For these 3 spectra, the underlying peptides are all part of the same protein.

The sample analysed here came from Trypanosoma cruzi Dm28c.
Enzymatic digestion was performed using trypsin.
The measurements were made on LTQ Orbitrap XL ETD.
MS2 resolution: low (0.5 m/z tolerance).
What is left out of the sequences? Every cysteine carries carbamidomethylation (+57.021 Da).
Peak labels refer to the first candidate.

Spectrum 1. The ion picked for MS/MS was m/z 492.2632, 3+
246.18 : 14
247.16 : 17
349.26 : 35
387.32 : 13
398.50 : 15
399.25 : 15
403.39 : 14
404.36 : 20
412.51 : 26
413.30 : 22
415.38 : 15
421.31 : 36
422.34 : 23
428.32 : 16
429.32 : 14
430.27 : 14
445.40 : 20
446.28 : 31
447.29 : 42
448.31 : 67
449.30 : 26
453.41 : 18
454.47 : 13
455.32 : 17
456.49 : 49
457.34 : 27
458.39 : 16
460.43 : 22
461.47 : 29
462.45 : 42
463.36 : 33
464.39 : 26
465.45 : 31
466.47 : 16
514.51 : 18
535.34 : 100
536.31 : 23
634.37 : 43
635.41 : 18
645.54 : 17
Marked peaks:
349.26 y3 +SSR
448.31 y4 +V
535.34 y5 +S
634.37 y6 +V
645.54 y11 2+
421.31 b7 2+
514.51 b9 2+ +VS
430.27 y4-H2O
449.30 y4 iso1
536.31 y5 iso1
635.41 y6 iso1
Proposed peptides:
1. GKVHQYQVSVSSR	very strong

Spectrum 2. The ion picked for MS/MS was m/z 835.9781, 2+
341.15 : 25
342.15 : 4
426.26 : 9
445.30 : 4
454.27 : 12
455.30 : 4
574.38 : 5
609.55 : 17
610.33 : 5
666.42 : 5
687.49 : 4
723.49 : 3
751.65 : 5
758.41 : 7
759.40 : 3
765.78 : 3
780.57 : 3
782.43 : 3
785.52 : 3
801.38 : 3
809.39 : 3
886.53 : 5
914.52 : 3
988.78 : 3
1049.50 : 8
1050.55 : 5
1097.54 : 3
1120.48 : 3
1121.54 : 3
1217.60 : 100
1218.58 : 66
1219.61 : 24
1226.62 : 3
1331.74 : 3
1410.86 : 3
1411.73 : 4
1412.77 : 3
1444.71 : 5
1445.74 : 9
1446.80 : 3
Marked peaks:
445.30 y4
574.38 y5 +E
687.49 y6 +L
758.41 y7 +A
886.53 y8 +Q
1049.50 y9 +Y
1120.48 y10 +A
1217.60 y11 +P
609.55 y11 2+
1444.71 y13 +NL
341.15 b3 +IIN
454.27 b4 +L
785.52 b7 +PAY
1097.54 b10 +QAL
1226.62 b11 +E
1410.86 b13 +AI
426.26 a4
455.30 b4 iso1
759.40 y7 iso1
1050.55 y9 iso1
1218.58 y11 iso1
Proposed peptides:
1. IINLPAYQALEAINK	very strong

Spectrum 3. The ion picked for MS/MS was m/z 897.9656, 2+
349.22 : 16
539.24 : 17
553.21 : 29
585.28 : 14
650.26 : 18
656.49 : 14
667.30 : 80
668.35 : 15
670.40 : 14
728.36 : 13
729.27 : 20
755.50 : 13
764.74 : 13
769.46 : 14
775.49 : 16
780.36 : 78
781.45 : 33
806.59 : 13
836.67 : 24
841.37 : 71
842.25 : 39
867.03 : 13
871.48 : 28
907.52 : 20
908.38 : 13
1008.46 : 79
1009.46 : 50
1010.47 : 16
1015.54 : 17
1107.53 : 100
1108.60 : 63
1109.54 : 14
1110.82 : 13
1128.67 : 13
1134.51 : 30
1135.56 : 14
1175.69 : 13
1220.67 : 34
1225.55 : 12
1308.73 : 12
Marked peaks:
349.22 y3 +SSR
553.21 y5 +GF
667.30 y6 +N
780.36 y7 +L
1008.46 y9 +DI
1107.53 y10 +V
1220.67 y11 +I
841.37 y16 2+
1015.54 b10
1128.67 b11 +L
650.26 y6-NH3
670.40 b7-H2O
769.46 b8-H2O
1225.55 b12-NH3
668.35 y6 iso1
781.45 y7 iso1
1009.46 y9 iso1
1108.60 y10 iso1
Proposed peptides:
1. LSEASSIVDILNGFSSR	very strong

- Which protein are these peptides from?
  Retrotransposon hot spot (RHS) protein (TCDM_02054, V5BNA2).

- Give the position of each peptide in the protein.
  IINLPAYQALEAINK (170-184), LSEASSIVDILNGFSSR (409-425), GKVHQYQVSVSSR (798-810).

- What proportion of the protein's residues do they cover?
  The peptides include 45 of the 830 residues of the protein (5%).